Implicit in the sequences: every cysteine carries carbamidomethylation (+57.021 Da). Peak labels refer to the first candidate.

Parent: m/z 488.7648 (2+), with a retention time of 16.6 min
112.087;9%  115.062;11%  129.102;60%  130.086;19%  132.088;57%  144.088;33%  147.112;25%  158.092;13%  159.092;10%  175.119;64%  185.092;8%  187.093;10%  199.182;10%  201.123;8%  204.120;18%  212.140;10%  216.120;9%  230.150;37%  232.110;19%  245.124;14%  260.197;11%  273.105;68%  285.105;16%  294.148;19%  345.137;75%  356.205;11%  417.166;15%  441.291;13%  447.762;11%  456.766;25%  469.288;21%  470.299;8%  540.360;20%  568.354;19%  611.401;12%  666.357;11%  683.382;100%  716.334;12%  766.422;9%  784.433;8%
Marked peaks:
- 147.11: y1+
- 294.15: y2+
- 356.21: b3+
- 469.29: b4+
- 568.35: b5+
- 683.38: b6+
- 129.10: y1-H2O+
- 130.09: y1-NH3+
- 230.15: y2-CH4SO+
- 666.36: b6-NH3+
- 766.42: b7-CH4SO+
- 441.29: a4+
- 540.36: a5+
- 456.77: p-CH4SO++
- 112.09: R-NH3 immonium
Suggested sequence: RAQLVDM(ox)K, very strong, 99%
Mods: oxidation on M7
Molecular formula: C40H73N13O13S
Mass error: -2.2 ppm
Bonds covered: 5 of 7
Source protein: Fibrinogen alpha chain (FGA, P02671)
Residues: 160-167
Protein's organism: Homo sapiens
Order not fixed by the main ion series: R1-Q3

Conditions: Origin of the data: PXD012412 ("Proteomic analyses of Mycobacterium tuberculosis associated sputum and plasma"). Species in the dataset: Mycobacterium tuberculosis and Homo sapiens. Experimental condition: extract: FASP tryptic digest. For digestion, trypsin was used. The instrument in this experiment was Q Exactive; ions were fragmented by HCD.